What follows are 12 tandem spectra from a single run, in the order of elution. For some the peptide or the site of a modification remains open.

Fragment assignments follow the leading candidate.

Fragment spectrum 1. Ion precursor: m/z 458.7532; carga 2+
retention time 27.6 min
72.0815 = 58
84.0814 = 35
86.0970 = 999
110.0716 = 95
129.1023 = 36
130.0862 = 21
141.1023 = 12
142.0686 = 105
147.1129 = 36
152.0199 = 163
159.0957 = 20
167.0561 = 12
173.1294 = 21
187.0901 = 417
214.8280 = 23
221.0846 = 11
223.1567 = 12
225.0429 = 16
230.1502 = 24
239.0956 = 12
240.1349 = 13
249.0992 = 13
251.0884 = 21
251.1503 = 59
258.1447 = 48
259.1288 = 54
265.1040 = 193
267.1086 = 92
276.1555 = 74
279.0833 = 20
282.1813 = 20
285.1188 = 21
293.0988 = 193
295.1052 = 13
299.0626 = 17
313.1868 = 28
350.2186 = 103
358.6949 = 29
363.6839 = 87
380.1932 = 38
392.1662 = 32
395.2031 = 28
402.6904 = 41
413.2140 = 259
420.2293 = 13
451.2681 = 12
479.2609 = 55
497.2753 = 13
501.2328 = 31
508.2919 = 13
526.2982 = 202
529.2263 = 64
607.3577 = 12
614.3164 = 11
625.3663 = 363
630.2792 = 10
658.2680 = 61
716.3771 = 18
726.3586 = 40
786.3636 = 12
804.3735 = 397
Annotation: 147.11 [y1]; 276.16 [y2]; 716.38 [y6]; 358.69 [y6^2+]; 129.10 [y1-H2O]; 130.09 [y1-NH3]; 258.14 [y2-H2O]; 259.13 [y2-NH3]; 173.13 [a2]; 72.08 [imm(V)]; 84.08 [imm(K-NH3)]; 86.10 [imm(L/I)]
Rank 1: VTPELTEK - probable, 85%
Modifications: none; Formula: C40H69N9O15; Calculated monoisotopic mass: 915.4913 Da; Matched intensity: 29%; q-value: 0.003; Taxon: Saccharomyces cerevisiae; Order not fixed by the main ion series: V1-T2, P3-T6

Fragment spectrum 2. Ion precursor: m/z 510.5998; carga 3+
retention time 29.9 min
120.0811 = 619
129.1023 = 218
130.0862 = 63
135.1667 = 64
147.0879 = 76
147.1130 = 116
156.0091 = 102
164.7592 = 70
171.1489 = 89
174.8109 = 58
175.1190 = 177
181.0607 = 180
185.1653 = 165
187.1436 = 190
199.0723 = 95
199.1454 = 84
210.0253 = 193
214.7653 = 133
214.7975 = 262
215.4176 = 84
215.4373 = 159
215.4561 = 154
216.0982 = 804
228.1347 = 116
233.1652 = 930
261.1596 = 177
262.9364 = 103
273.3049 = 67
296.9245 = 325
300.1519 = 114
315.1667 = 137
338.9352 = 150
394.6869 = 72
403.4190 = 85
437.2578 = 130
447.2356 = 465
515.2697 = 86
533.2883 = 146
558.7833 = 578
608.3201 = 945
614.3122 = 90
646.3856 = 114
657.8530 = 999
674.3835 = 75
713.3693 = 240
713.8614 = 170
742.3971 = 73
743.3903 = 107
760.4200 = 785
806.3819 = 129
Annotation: 175.12 [y1]; 515.27 [y8^2+]; 558.78 [y9^2+]; 608.32 [y10^2+]; 657.85 [y11^2+]; 216.10 [b2]; 315.17 [b3]; 713.37 [y12-NH3^2+]; 199.07 [b2-NH3]
Rank 1: SQVVSNNPEMIRR - probable, 90%
Modifications: none; Formula: C62H108N22O21S; Calculated monoisotopic mass: 1528.7780 Da; Matched intensity: 35%; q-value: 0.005; Taxon: Saccharomyces cerevisiae; Order not fixed by the main ion series: S1-Q2, N6-R12

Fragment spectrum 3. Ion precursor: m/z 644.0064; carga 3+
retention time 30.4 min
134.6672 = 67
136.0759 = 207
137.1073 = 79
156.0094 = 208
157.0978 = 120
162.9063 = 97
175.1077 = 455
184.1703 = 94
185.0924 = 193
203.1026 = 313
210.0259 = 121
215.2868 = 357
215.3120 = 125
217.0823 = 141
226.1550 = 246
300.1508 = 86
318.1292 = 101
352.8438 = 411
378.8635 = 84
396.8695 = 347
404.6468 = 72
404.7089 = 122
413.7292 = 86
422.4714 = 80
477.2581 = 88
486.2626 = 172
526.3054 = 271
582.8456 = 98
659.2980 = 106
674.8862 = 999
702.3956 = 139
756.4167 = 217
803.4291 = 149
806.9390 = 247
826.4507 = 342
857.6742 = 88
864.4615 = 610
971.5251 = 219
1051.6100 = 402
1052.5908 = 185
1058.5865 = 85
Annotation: 826.45 [y7]; 413.73 [y7^2+]; 1051.61 [y9]; 526.31 [y9^2+]; 582.85 [y10^2+]; 674.89 [y12^2+]; 756.42 [y13^2+]; 806.94 [y14^2+]; 864.46 [y15^2+]; 203.10 [b2]; 318.13 [b3]; 185.09 [b2-H2O]; 175.11 [a2]; 217.08 [int(TD)]; 226.16 [int(PK)]; 136.08 [imm(Y)]
Rank 1: TTDTYPSLPKPSNRPQK - probable, 90%
Modifications: none; Formula: C84H136N24O28; Calculated monoisotopic mass: 1928.9956 Da; Matched intensity: 57%; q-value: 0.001; Taxon: Saccharomyces cerevisiae; Order not fixed by the main ion series: P6-S7, P9-K10, P11-K17

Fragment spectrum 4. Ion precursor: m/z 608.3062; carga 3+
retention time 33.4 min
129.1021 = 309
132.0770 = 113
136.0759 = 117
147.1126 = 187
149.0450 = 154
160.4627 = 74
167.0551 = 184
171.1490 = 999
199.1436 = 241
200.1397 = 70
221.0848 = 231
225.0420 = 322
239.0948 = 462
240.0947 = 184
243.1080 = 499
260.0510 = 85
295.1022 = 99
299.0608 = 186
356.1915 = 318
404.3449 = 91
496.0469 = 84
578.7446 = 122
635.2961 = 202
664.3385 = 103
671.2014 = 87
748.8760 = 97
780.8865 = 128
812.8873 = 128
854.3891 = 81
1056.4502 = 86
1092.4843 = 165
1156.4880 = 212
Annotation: 147.11 [y1]; 664.34 [y6]; 1156.49 [y10]; 578.74 [y10^2+]; 635.30 [y11^2+]; 812.89 [y14^2+]; 199.14 [b2]; 129.10 [y1-H2O]; 780.89 [y14-CH4SO^2+]; 171.15 [a2]; 356.19 [int(NQL)]
Rank 1: VVNQLLTEM(ox)DGM(ox)NAKK - probable, 90%
Modifications: oxidation on M9 and oxidation on M12; Formula: C75H131N21O27S2; Calculated monoisotopic mass: 1821.8965 Da; Matched intensity: 46%; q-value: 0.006; Taxon: Saccharomyces cerevisiae; Order not fixed by the main ion series: N3-L5, T7-D10, G11-K15

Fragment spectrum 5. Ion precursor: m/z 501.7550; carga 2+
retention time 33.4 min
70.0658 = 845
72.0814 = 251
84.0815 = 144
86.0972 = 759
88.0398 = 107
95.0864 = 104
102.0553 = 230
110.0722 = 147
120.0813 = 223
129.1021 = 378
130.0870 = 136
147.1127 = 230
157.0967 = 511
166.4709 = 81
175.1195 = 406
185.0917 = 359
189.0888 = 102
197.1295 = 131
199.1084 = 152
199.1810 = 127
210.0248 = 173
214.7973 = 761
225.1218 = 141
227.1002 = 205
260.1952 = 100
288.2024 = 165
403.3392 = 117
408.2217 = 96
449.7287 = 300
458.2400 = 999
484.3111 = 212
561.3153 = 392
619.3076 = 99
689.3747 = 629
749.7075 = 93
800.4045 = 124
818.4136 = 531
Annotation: 175.12 [y1]; 288.20 [y2]; 561.32 [y4]; 689.37 [y5]; 818.41 [y6]; 458.24 [y7^2+]; 185.09 [b2]; 800.40 [y6-H2O]; 449.73 [y7-NH3^2+]; 157.10 [a2]; 199.11 [int(PE-CO)]; 227.10 [int(PE)]; 70.07 [imm(P)]; 86.10 [imm(L/I)]; 102.06 [imm(E)]
Rank 1: SPEQC(cam)ILR - secure, 99%
Modifications: carbamidomethylation on C5; Formula: C41H71N13O14S; Calculated monoisotopic mass: 1001.4964 Da; Matched intensity: 63%; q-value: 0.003; Taxon: Saccharomyces cerevisiae; Order not fixed by the main ion series: C5-I6

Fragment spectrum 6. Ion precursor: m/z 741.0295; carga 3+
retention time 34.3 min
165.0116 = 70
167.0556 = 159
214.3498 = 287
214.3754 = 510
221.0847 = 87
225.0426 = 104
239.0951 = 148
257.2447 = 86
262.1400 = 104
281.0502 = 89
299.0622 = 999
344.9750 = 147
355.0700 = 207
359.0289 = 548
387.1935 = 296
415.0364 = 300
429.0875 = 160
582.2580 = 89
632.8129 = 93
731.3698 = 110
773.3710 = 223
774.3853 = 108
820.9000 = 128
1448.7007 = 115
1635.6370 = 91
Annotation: 262.14 [y2]; 773.37 [y6]; 387.19 [y6^2+]; 820.90 [y15^2+]; 1448.70 [b14]; 774.39 [b7-NH3]
Rank 1: GEEHKPLLDASGVDPREEDK - uncertain, 60%

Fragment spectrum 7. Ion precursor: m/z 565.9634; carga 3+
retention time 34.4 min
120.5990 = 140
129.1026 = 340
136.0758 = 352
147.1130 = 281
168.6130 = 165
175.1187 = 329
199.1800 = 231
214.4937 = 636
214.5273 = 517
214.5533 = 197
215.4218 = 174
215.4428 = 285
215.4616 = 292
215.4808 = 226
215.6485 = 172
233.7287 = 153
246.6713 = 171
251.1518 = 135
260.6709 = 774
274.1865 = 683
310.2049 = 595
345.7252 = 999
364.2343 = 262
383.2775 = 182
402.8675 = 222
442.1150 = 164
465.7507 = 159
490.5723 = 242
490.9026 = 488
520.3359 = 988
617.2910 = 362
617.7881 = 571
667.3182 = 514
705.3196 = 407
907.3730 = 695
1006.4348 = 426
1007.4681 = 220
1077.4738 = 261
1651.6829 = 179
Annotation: 175.12 [y1]; 274.19 [y2]; 705.32 [y6]; 907.37 [y8]; 1006.43 [y9]; 1077.47 [y10]; 383.28 [b3]; 520.34 [b4]; 260.67 [b4^2+]; 310.20 [b5^2+]; 345.73 [b6^2+]; 251.15 [int(LH)]; 364.23 [int(LLH)]
Rank 1: RLLHVAVSDSNDDVR - secure, 99%
Modifications: none; Formula: C70H118N24O25; Calculated monoisotopic mass: 1694.8700 Da; Matched intensity: 47%; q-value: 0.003; Taxon: Saccharomyces cerevisiae; Order not fixed by the main ion series: R1-L3, S8-D9, S10-D13

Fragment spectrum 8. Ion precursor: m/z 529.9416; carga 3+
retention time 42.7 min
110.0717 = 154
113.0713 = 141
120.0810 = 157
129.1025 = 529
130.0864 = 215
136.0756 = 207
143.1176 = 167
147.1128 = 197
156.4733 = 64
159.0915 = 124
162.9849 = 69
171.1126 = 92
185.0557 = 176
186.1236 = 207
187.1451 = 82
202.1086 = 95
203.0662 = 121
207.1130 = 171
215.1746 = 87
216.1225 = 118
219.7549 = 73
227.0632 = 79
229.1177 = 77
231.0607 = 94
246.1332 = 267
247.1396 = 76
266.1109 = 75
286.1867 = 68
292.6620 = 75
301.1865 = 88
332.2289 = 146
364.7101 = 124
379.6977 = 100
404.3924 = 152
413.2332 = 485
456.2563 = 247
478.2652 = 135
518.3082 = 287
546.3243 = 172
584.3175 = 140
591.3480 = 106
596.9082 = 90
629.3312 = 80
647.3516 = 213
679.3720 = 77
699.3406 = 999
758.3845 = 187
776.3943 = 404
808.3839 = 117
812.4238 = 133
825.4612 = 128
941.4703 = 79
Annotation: 147.11 [y1]; 332.23 [y3]; 518.31 [y4]; 647.35 [y5]; 776.39 [y6]; 456.26 [b4]; 584.32 [b5]; 292.66 [b5^2+]; 699.34 [b6]; 812.42 [b7]; 941.47 [b8]; 129.10 [y1-H2O]; 130.09 [y1-NH3]; 758.38 [y6-H2O]; 379.70 [y6-H2O^2+]; 186.12 [int(GK)]; 229.12 [int(LD)]; 159.09 [imm(W)]
Rank 1: ARLDQDLEEWGKK - secure, 99%
Modifications: none; Formula: C69H110N20O23; Calculated monoisotopic mass: 1586.8053 Da; Matched intensity: 50%; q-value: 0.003; Taxon: Saccharomyces cerevisiae; Order not fixed by the main ion series: A1-D4, G11-K12

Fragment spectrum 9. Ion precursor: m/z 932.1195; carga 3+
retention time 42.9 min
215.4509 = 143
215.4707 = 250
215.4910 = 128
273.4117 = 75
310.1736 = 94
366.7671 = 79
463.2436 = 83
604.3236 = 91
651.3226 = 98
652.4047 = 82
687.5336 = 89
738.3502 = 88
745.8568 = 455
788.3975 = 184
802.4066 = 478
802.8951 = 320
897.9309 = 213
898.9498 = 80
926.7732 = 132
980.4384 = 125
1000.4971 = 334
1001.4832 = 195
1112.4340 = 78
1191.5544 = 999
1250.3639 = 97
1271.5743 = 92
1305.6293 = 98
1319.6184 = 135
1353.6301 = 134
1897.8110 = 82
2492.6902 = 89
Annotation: 310.17 [y2]; 980.44 [y8]; 1191.55 [y10]; 897.93 [y15^2+]; 651.32 [b5]; 738.35 [b6]; 1000.50 [b8]; 1353.63 [b11]; 745.86 [b12^2+]; 802.41 [b13^2+]; 898.95 [b15-H2O^2+]
Rank 1: KEQQHSYVPQQHLPNPEDDITYK - probable, 90%
Modifications: none; Formula: C123H184N34O41; Calculated monoisotopic mass: 2793.3358 Da; Matched intensity: 55%; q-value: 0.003; Taxon: Saccharomyces cerevisiae; Order not fixed by the main ion series: K1-H5, Y7-V8, P9-Q11, P14-N15, P16-T21, Y22-K23

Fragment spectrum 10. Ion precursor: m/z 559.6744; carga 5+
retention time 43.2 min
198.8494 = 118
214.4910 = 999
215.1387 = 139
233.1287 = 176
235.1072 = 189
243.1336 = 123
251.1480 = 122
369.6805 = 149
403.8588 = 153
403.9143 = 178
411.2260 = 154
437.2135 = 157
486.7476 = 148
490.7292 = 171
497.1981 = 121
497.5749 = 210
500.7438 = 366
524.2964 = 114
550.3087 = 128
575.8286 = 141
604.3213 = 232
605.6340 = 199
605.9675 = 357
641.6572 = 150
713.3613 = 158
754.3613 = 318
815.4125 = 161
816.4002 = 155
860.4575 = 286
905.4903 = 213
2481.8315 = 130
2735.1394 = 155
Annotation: 411.23 [y3]; 754.36 [y6]; 490.73 [y8^2+]; 369.68 [b6^2+]; 500.74 [b8^2+]; 497.57 [b12^3+]; 605.63 [b15^3+]; 604.32 [int(PQQHL)]; 605.97 [b15^3+ 13C]
Rank 1: KEQQHSYVPQQHLPNPEDDITYK - probable, 90%
Modifications: none; Formula: C123H184N34O41; Calculated monoisotopic mass: 2793.3358 Da; Matched intensity: 33%; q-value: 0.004; Taxon: Saccharomyces cerevisiae; Order not fixed by the main ion series: K1-S6, Y7-V8, P9-H12, L13-N15, P16-E17, D18-I20, T21-K23

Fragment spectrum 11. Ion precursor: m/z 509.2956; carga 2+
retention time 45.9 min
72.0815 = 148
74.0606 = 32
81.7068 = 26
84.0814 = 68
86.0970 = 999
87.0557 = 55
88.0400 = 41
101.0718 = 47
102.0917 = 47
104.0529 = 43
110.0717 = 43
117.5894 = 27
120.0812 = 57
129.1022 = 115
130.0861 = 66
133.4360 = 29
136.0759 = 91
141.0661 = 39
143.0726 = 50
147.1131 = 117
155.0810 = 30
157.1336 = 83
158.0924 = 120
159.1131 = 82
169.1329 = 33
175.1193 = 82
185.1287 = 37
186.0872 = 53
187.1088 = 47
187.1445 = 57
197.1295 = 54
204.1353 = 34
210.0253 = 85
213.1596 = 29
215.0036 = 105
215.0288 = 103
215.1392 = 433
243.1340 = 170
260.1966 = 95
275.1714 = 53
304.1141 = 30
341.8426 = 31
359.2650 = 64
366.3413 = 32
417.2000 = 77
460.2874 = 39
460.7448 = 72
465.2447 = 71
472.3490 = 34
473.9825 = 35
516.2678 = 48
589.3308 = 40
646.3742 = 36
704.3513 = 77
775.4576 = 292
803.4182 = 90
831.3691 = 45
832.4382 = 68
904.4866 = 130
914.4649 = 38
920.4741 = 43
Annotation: 147.11 [y1]; 260.20 [y2]; 359.27 [y3]; 472.35 [y4]; 775.46 [y7]; 243.13 [b2]; 129.10 [y1-H2O]; 130.09 [y1-NH3]; 215.14 [a2]; 213.16 [int(IV)]; 304.11 [int(STD)]; 417.20 [int(STDI)]; 72.08 [imm(V)]; 74.06 [imm(T)]; 84.08 [imm(K-NH3)]; 86.10 [imm(L/I)]; 88.04 [imm(D)]
Rank 1: IESTDIVLK - probable, 90%
Modifications: none; Formula: C45H80N10O16; Calculated monoisotopic mass: 1016.5754 Da; Matched intensity: 53%; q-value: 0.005; Taxon: Saccharomyces cerevisiae; Order not fixed by the main ion series: I1-E2, S3-D5

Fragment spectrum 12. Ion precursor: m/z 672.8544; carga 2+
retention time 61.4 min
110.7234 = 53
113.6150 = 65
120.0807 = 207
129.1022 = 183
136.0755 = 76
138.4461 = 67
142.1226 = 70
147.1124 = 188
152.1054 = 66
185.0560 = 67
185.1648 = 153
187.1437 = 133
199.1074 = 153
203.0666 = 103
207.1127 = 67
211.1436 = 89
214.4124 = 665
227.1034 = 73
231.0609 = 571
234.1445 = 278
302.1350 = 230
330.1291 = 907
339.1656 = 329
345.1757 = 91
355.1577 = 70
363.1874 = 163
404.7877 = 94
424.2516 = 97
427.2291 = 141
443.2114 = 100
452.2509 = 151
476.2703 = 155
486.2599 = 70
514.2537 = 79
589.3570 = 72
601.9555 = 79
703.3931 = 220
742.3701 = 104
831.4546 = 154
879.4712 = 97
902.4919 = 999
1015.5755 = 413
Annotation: 147.11 [y1]; 234.14 [y2]; 363.19 [y3]; 476.27 [y4]; 589.36 [y5]; 703.39 [y6]; 831.45 [y7]; 902.49 [y8]; 1015.58 [y9]; 231.06 [b2]; 330.13 [b3]; 443.21 [b4]; 514.25 [b5]; 129.10 [y1-H2O]; 345.18 [y3-H2O]; 203.07 [a2]; 302.14 [a3]; 427.23 [int(IAQN)]
Rank 1: DDVIAQNLIESK - secure, 99%
Modifications: none; Formula: C57H97N15O22; Calculated monoisotopic mass: 1343.6933 Da; Matched intensity: 62%; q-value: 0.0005; Taxon: Saccharomyces cerevisiae; Order not fixed by the main ion series: none

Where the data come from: The sample derives from Saccharomyces cerevisiae. Study of how the Cdc5 kinase phosphorylates the nuclease Exo1 during meiotic recombination in budding yeast. TAP-tagged Exo1 was pulled down from synchronous ndt80-deleted meiotic cells after induction of CDC5, and the gel band was analysed to map phosphorylated residues. TAP pull-down on IgG magnetic beads with benzonase, SDS-PAGE, Exo1-TAP band excised, in-gel trypsin/LysC digestion; nanoLC C18 91 min gradient, Q Exactive HF-X, top20 HCD DDA. Recorded for this sample: strain: VBD2070; material: meiotic cells; genotype: ndt80 deletion, Exo1-TAP, inducible CDC5; treatment: CDC5 induction; time: 8 h 15 min in meiosis (1 h 15 min after CDC5 induction); medium: sporulation medium; extract: Exo1-TAP pull-down, excised gel band. The sample was digested using trypsin. Setup: Q Exactive HF-X, HCD.